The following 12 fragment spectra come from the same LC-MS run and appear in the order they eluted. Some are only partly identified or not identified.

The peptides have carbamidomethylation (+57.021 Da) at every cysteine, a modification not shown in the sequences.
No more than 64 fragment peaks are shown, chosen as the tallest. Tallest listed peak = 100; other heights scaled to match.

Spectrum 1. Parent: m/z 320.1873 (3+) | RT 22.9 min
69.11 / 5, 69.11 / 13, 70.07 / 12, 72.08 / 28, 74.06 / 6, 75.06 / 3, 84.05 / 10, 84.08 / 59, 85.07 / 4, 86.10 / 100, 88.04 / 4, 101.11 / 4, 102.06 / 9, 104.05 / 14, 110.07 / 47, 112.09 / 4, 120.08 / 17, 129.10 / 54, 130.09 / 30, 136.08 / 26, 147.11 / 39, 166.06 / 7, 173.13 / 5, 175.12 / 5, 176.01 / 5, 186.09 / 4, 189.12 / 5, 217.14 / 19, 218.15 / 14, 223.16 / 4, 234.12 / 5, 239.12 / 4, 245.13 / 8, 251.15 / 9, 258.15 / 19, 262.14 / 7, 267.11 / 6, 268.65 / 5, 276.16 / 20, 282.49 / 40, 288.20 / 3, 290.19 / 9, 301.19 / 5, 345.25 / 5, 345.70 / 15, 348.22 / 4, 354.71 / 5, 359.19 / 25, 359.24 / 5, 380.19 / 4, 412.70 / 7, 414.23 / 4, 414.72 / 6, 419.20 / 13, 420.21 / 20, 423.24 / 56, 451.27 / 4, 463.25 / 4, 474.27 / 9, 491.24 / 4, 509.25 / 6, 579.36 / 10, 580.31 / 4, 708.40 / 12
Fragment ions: y1 +K at 147.11 | y1^2+ at 74.06 | y4 +IRY at 579.36 | y4^2+ at 290.19 | y5 +E at 708.40 | y5^2+ at 354.71 | y6^2+ +H at 423.24 | y6^3+ at 282.49 | b2 +LH at 251.15 | b3 +E at 380.19 | y1-H2O at 129.10 | y1-NH3 at 130.09 | y5-H2O^2+ at 345.70 | y6-H2O^2+ at 414.23 | y6-NH3^2+ at 414.72 | a2 at 223.16 | imm. E-H2O at 84.05 | imm. K-NH3 at 84.08 | imm. L/I at 86.10 | imm. K at 101.11 | imm. E at 102.06 | imm. H at 110.07 | imm. R-NH3 at 112.09 | imm. Y at 136.08
ID: LHEIRYK
Probability: 0.95
Elemental formula: C44H71N13O11
Residues the ladder does not order: I4-Y6

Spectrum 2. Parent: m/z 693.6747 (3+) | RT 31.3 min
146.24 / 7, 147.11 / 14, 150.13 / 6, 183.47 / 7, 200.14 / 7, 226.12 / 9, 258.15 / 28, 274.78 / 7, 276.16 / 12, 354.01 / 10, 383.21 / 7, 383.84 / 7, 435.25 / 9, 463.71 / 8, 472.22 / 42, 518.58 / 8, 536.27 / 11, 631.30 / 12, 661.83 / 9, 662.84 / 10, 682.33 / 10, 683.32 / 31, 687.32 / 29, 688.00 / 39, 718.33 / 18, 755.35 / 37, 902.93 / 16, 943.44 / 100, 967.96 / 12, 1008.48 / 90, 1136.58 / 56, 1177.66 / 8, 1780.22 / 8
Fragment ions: y1 +K at 147.11 | y2 +E at 276.16 | y5 +PEE at 631.30 | y6 +S at 718.33 | y8 +PQ at 943.44 | y8^2+ at 472.22 | y9^2+ +K at 536.27 | y12^2+ +GPV at 662.84 | b8 at 755.35 | b11 +GPV at 1008.48 | b12 +K at 1136.58 | y2-H2O at 258.15 | y8-NH3^2+ at 463.71 | precursor-NH3^3+ at 688.00 | int(PQ) at 226.12
ID: GGNTGPRDGPVKPQSPEEEK
Probability: 0.90
Elemental formula: C86H139N27O33
Residues the ladder does not order: G1-D8, G9-V11, P13-Q14, P16-E18

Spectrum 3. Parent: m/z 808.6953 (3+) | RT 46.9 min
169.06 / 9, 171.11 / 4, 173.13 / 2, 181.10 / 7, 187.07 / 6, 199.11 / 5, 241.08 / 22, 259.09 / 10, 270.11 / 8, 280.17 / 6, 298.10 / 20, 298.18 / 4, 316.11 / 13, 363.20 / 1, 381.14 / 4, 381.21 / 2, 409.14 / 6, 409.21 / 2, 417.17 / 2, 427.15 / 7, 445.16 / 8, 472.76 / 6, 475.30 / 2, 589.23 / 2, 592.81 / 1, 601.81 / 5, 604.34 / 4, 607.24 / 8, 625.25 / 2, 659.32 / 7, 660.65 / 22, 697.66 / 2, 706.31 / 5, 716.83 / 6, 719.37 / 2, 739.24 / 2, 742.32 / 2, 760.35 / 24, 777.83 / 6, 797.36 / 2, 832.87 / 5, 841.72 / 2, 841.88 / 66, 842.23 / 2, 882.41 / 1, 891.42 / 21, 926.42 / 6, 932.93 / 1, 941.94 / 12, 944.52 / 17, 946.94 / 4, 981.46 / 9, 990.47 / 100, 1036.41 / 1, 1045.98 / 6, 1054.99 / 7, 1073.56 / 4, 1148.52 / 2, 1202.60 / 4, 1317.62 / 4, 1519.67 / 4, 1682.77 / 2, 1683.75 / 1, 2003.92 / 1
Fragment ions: y4 at 475.30 | y5 +E at 604.34 | y6 +D at 719.37 | y8 +PK at 944.52 | y8^2+ at 472.76 | y9 +E at 1073.56 | y10 +E at 1202.60 | y10^2+ at 601.81 | y11 +D at 1317.62 | y11^2+ at 659.32 | y12^2+ +D at 716.83 | y13^2+ +S at 760.35 | y14 +Y at 1682.77 | y14^2+ at 841.88 | y15^2+ +V at 891.42 | y16^2+ +T at 941.94 | y17^2+ +P at 990.47 | y18^2+ +E at 1054.99 | b2 +EG at 187.07 | b3 +E at 316.11 | b4 +E at 445.16 | b7 +PTV at 742.32 | y14-H2O^2+ at 832.87 | y15-H2O^2+ at 882.41 | y16-H2O^2+ at 932.93 | y17-H2O^2+ at 981.46 | y18-H2O^2+ at 1045.98 | b2-H2O at 169.06 | b3-H2O at 298.10 | b4-H2O at 427.15 | b6-H2O at 625.25 | a4 at 417.17 | int(PT-CO) at 171.11 | int(PT-H2O) at 181.10 | int(PT) at 199.11 | int(EE-H2O) at 241.08 | int(EE) at 259.09 | int(PTV-H2O) at 280.17 | int(PTV) at 298.18
ID: EGEEPTVYSDDEEPKDETARK
Probability: 0.99
Elemental formula: C100H154N26O44
Residues the ladder does not order: E1-G2, P14-K15, T18-K21

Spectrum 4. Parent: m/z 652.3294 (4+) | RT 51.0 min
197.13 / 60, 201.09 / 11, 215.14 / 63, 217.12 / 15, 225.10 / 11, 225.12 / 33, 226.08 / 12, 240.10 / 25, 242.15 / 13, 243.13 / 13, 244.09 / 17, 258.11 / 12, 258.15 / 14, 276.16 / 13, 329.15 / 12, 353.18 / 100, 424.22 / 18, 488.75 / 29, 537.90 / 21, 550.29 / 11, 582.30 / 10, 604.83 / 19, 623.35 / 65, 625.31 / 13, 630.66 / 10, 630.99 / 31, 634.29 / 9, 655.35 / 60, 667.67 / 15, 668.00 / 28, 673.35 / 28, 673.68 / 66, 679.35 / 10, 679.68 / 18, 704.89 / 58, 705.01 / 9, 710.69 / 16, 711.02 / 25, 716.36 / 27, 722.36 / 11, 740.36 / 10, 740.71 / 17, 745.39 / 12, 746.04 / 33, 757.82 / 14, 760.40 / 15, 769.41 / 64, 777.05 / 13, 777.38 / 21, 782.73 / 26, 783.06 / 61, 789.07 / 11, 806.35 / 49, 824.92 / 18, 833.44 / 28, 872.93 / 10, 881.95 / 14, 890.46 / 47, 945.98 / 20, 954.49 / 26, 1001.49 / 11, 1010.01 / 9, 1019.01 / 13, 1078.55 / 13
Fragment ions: y2 +EK at 276.16 | y10^2+ at 604.83 | y11^2+ +T at 655.35 | y12^2+ +V at 704.89 | y13^2+ +E at 769.41 | y14^2+ +Q at 833.44 | y15^2+ +N at 890.46 | y16^2+ +Q at 954.49 | y17^3+ +Q at 679.35 | y18^3+ +E at 722.36 | y19^3+ +A at 746.04 | b2 +EL at 243.13 | y2-H2O at 258.15 | y13-H2O^2+ at 760.40 | y14-NH3^2+ at 824.92 | y15-NH3^2+ at 881.95 | y16-NH3^2+ at 945.98 | y17-NH3^2+ at 1010.01 | b2-H2O at 225.12 | b3-H2O at 353.18 | b4-H2O at 424.22 | a2 at 215.14 | int(AE) at 201.09 | int(EQ-H2O) at 240.10 | int(LQ) at 242.15 | int(EQ) at 258.11 | int(QAE) at 329.15 | y17^3+ isotope at 679.68
ID: ELQAEQQNQEVTGRHQNQVLEK
Probability: 0.99
Elemental formula: C107H176N36O40
Residues the ladder does not order: E1-L2, G13-L20, E21-K22

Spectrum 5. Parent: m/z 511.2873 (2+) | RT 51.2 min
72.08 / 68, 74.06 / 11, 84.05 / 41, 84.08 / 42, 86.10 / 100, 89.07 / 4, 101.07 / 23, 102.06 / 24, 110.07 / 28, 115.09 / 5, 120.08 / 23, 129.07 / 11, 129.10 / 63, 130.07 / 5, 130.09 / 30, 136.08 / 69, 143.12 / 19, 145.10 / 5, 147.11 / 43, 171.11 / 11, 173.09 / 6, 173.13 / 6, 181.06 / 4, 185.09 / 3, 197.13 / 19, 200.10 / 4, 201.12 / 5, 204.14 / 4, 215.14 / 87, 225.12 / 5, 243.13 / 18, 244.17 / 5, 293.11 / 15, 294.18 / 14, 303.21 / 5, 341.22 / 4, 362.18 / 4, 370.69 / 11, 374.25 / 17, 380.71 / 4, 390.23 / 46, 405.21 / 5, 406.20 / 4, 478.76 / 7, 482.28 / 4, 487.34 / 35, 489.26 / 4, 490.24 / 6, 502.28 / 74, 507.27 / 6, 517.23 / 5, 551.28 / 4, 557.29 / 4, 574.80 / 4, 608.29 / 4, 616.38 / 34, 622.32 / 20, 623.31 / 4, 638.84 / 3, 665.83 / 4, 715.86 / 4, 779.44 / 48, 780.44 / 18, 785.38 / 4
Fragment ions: y1 +K at 147.11 | y2 +R at 303.21 | y3 +A at 374.25 | y4 +L at 487.34 | y5 +E at 616.38 | y6 +Y at 779.44 | y6^2+ at 390.23 | b2 +EI at 243.13 | b3 +Y at 406.20 | y1-H2O at 129.10 | y1-NH3 at 130.09 | b2-H2O at 225.12 | b4-H2O at 517.23 | a1 at 102.06 | a2 at 215.14 | precursor-H2O^2+ at 502.28 | int(YE) at 293.11 | imm. E-H2O at 84.05 | imm. K-NH3 at 84.08 | imm. L/I at 86.10 | imm. Y at 136.08
ID: EIYELARK
Probability: 0.99
Elemental formula: C46H76N12O14
Residues the ladder does not order: E1-I2

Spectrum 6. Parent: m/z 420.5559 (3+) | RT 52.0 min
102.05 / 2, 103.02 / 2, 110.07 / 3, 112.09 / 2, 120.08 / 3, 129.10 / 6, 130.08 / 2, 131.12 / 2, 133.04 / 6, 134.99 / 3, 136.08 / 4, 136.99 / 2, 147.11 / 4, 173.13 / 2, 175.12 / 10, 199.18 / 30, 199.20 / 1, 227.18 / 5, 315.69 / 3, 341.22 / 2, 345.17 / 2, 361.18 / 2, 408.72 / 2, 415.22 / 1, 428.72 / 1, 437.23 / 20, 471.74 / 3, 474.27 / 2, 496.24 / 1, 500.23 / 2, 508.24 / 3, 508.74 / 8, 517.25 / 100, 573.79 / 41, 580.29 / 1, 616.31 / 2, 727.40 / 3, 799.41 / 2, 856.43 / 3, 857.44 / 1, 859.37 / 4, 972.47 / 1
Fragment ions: y1 +R at 175.12 | y3 +GE at 361.18 | y4 +L at 474.27 | y5^2+ +R at 315.69 | y7^2+ +GE at 408.72 | y8^2+ +G at 437.23 | y9^2+ +C at 517.25 | y9^3+ at 345.17 | y10^2+ +L at 573.79 | b2 +LL at 227.18 | y7-NH3 at 799.41 | y8-NH3 at 856.43 | y8-NH3^2+ at 428.72 | y9-H2O^2+ at 508.24 | y9-NH3^2+ at 508.74 | a2 at 199.18 | imm. E at 102.05 | imm. R-NH3 at 112.09 | imm. C(cam) at 133.04
ID: LLCGGERLGER
Probability: 0.99
Elemental formula: C51H90N18O17S
Residues the ladder does not order: G5-E6, G9-E10

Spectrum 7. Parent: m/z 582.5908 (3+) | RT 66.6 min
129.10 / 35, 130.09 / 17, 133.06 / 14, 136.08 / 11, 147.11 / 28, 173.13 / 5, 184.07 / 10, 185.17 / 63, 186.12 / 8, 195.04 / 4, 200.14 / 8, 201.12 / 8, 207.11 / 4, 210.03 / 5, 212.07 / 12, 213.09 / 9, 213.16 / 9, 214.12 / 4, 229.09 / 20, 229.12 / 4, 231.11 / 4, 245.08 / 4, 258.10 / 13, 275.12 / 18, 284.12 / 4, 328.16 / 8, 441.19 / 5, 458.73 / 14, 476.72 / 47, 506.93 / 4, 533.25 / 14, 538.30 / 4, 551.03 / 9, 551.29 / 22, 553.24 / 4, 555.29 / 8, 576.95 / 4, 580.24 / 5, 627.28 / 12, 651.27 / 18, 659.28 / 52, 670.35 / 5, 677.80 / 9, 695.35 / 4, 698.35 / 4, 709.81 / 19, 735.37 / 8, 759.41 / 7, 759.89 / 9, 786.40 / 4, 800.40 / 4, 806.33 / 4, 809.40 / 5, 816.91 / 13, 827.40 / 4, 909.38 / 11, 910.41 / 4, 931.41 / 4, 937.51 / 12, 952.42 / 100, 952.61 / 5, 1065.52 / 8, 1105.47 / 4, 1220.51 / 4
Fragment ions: y1 +K at 147.11 | y5 at 698.35 | y6 +E at 827.40 | y8 +MM(ox) at 1105.47 | y8^2+ at 553.24 | y9 +D at 1220.51 | y10^2+ +P at 659.28 | y11^2+ +T at 709.81 | b2 +NN at 229.09 | b3 +V at 328.16 | y1-H2O at 129.10 | y1-NH3 at 130.09 | y10-CH4SO^2+ at 627.28 | y11-CH4SO^2+ at 677.80 | b2-NH3 at 212.07 | imm. Y at 136.08
ID: NNVTPDMM(ox)EEMYKK
Probability: 0.65
Alternatives: NNVTPDM(ox)MEEMYKK, 0.30

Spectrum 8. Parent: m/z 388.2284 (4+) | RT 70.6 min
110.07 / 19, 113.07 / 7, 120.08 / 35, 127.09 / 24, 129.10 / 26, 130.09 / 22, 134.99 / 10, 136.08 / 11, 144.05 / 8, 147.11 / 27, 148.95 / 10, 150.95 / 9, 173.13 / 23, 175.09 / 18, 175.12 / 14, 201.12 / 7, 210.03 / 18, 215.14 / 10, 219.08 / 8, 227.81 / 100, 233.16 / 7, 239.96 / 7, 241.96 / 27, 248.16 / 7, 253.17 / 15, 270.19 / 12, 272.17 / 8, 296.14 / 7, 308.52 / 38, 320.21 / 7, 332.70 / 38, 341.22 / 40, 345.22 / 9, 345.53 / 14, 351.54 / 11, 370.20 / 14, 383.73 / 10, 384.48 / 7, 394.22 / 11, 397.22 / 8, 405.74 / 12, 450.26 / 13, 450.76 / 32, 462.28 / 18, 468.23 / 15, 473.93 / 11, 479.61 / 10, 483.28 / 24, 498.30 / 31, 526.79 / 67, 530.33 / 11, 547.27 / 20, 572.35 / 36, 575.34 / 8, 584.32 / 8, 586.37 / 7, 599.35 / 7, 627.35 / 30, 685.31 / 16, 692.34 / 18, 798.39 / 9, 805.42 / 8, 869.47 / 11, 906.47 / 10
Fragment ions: y1 +R at 175.12 | y2 +P at 272.17 | y5^2+ +PRR at 341.22 | y5^3+ at 227.81 | y6^2+ +E at 405.74 | y7^2+ +L at 462.28 | y7^3+ at 308.52 | y8^3+ +E at 351.54 | y9^2+ +D at 584.32 | y11^3+ +RI at 479.61 | b2 +IR at 270.19 | b4 +ID at 498.30 | b5 +E at 627.35 | b7 +LE at 869.47 | y5-NH3^2+ at 332.70 | y6-NH3^2+ at 397.22 | b2-NH3 at 253.17 | b2-NH3^2+ at 127.09 | a5 at 599.35 | precursor-H2O^4+ at 383.73
ID: IRIDELEPRRPR
Probability: 0.99
Elemental formula: C66H116N24O19
Residues the ladder does not order: P8-R10

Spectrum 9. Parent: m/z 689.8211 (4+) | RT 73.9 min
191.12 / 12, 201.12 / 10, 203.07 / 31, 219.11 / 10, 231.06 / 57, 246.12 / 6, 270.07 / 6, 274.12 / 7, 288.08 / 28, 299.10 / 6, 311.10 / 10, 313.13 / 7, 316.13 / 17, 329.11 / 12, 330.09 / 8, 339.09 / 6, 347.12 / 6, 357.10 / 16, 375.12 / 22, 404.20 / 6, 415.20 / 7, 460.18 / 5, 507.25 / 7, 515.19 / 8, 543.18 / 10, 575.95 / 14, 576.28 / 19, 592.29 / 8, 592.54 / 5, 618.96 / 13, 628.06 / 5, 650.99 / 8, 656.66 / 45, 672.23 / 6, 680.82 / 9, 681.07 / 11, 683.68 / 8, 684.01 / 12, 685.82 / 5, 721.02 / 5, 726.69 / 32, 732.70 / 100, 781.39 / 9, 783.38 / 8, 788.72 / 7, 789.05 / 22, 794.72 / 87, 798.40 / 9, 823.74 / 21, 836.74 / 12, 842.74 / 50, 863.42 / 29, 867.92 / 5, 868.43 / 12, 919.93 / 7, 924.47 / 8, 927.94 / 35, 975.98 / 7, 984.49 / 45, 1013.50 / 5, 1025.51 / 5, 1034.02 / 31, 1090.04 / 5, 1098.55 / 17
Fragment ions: y3 +PCK at 404.20 | y6 +HRT at 798.40 | y8 +SQ at 1013.50 | y8^2+ at 507.25 | y14^2+ at 863.42 | y14^3+ at 575.95 | y15^2+ +E at 927.94 | y15^3+ at 618.96 | y16^2+ +I at 984.49 | y16^3+ at 656.66 | y17^2+ +V at 1034.02 | y18^2+ +E at 1098.55 | y18^3+ at 732.70 | y19^3+ +W at 794.72 | y20^3+ +S at 823.74 | y21^3+ +G at 842.74 | b2 +DD at 231.06 | b3 +G at 288.08 | b4 +S at 375.12 | y16-NH3^2+ at 975.98 | y17-NH3^2+ at 1025.51 | y18-NH3^2+ at 1090.04 | b3-H2O at 270.07 | b4-H2O at 357.10 | b5-H2O at 543.18 | b6-H2O at 672.23 | a2 at 203.07 | a4 at 347.12 | int(SW-CO) at 246.12 | int(SW) at 274.12 | int(WE) at 316.13 | int(WEV) at 415.20 | int(GSWE) at 460.18 | y14^3+ isotope at 576.28
ID: DDGSWEVIEGYRAQHSQHRTPCK
Probability: 0.99
Elemental formula: C116H174N38O39S
Residues the ladder does not order: G10-H15, S16-Q17, H18-T20, P21-K23

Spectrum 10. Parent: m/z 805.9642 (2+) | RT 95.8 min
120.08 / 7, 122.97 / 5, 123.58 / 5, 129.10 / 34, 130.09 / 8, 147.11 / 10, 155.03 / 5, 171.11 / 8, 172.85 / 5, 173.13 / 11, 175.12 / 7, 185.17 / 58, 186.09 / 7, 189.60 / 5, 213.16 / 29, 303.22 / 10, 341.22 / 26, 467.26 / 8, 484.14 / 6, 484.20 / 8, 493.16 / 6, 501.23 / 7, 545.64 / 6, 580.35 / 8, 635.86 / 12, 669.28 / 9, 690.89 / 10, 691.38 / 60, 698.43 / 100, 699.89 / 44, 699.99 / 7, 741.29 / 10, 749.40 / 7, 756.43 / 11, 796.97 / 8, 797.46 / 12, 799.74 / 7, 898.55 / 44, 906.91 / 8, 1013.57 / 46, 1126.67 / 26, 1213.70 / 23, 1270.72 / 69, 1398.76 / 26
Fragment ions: y1 +K at 147.11 | y2 +R at 303.22 | y6 at 698.43 | y8 +SL at 898.55 | y9 +D at 1013.57 | y10 +L at 1126.67 | y11 +S at 1213.70 | y12 +G at 1270.72 | y12^2+ at 635.86 | y13 +Q at 1398.76 | y13^2+ at 699.89 | y14^2+ +I at 756.43 | b2 +VI at 213.16 | b3 +Q at 341.22 | y1-H2O at 129.10 | y1-NH3 at 130.09 | y13-H2O^2+ at 690.89 | y13-NH3^2+ at 691.38 | b5-H2O at 467.26 | b6-H2O at 580.35 | a2 at 185.17 | precursor-H2O^2+ at 796.97 | precursor-NH3^2+ at 797.46 | int(AV) at 171.11 | int(QG) at 186.09
ID: VIQGSLDSLPQAVRK
Probability: 0.99
Elemental formula: C70H123N21O22
Residues the ladder does not order: S8-L9, P10-V13

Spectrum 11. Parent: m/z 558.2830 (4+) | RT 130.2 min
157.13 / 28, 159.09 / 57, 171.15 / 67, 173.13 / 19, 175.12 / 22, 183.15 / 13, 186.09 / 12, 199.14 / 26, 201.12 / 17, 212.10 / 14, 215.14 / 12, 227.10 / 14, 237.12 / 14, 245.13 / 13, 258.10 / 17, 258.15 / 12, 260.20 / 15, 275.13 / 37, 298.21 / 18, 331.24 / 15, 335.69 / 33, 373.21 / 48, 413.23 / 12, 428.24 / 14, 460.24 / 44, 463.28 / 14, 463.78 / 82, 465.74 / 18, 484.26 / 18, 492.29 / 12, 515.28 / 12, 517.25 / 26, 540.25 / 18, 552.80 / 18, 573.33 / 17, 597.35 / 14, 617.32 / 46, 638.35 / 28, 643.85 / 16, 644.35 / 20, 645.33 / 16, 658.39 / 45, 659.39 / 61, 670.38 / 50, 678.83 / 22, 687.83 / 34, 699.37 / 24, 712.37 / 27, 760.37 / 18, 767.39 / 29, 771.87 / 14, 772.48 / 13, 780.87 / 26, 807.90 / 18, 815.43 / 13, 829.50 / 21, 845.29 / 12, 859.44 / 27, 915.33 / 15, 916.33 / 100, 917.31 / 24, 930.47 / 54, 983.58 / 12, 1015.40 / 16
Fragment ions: y3 +PEK at 373.21 | y4 +S at 460.24 | y5 +L at 573.33 | y6 +P at 670.38 | y6^2+ at 335.69 | y13^2+ at 807.90 | b2 +HH at 275.13 | b4 +LE at 517.25 | b11^2+ at 687.83 | b12^2+ +W at 780.87 | y2-H2O at 258.15 | b11-H2O^2+ at 678.83 | b12-H2O^2+ at 771.87 | imm. W at 159.09
ID: HHLEVDEWRATWPLSPEK
Probability: 0.90
Elemental formula: C102H148N28O29
Residues the ladder does not order: L3-E4, D6-T11, P16-K18
Probably mixed in: AGQQGLSVAFDLATHR (3+, m/z 557.63): y1 at 175.12 | y3 at 413.23 | y4 at 484.26 | y5 at 597.35 | y6 at 712.37 | y7 at 859.44

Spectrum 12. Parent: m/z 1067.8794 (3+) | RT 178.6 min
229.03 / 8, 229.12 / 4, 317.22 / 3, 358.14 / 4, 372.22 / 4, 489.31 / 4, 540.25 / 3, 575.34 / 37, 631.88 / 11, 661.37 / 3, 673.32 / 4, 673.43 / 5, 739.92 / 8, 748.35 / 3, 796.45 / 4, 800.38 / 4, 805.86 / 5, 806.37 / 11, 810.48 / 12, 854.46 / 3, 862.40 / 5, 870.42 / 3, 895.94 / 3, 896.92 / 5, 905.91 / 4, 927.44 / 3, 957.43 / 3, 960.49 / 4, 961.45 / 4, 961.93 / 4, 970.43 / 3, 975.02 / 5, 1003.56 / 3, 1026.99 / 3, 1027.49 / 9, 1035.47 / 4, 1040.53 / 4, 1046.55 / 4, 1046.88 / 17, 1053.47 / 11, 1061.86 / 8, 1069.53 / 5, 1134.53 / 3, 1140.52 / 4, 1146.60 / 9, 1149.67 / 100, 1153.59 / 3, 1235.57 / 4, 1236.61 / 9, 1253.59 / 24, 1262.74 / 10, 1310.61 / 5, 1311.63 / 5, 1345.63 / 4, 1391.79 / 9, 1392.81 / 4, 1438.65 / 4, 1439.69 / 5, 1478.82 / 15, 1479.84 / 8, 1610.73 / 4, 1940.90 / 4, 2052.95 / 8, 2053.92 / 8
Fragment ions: y3 +GLK at 317.22 | y5 +TA at 489.31 | y7 +AL at 673.43 | y8 +H at 810.48 | y11 +PEL at 1149.67 | y11^2+ at 575.34 | y12 +L at 1262.74 | y12^2+ at 631.88 | y13 +E at 1391.79 | y14 +S at 1478.82 | y14^2+ at 739.92 | y15^2+ +L at 796.45 | y19^2+ at 975.02 | b8 at 1053.47 | b9 +S at 1140.52 | b10 +I at 1253.59 | b11 +G at 1310.61 | b12 +Q at 1438.65 | b13^2+ +G at 748.35 | b14 +D at 1610.73 | b14^2+ at 805.86 | b15^2+ +L at 862.40 | b16^2+ +S at 905.91 | b17^2+ +E at 970.43 | b18 +L at 2052.95 | b18^2+ at 1026.99 | b8-H2O at 1035.47 | b10-H2O at 1235.57 | b16-H2O^2+ at 896.92 | b17-H2O^2+ at 961.45 | b17-NH3^2+ at 961.93 | precursor-CH4SO^3+ at 1046.55 | precursor-H2O^3+ at 1061.86 | int(DL) at 229.12 | int(GQGD) at 358.14 | int(PELHAL) at 661.37 | b11 isotope at 1311.63
ID: ETYM(ox)RINESIGQGDLSELPELHALTAGLK
Probability: 0.99
Elemental formula: C138H225N37O48S
Residues the ladder does not order: E1-E8, P19-L21, A23-L24, T25-A26, G27-K29

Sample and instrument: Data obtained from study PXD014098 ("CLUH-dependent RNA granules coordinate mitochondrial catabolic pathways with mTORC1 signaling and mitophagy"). Sample: Mus musculus. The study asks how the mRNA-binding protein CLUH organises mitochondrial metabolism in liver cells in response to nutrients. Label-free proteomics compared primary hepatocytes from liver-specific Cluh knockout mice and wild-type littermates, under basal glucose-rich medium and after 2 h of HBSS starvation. The sample: material: primary hepatocytes; genotype: liver-specific Cluh knockout. Digested with trypsin. Acquisition details: instrument Q Exactive, fragmentation HCD.